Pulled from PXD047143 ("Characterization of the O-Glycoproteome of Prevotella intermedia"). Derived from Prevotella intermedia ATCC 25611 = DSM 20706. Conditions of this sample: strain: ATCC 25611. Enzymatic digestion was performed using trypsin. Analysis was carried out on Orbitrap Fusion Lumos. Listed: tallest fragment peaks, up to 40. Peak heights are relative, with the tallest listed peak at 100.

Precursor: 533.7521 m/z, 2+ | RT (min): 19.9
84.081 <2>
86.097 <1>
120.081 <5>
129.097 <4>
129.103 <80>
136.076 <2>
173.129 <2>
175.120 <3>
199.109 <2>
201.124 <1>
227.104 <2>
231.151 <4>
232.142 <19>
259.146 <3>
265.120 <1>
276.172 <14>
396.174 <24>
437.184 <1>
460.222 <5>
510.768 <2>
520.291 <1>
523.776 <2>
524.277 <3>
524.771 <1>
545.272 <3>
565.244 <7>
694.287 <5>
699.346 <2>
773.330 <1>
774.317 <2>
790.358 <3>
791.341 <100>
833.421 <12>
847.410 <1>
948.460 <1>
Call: unassigned
Precursor neutral mass: 1065.490 Da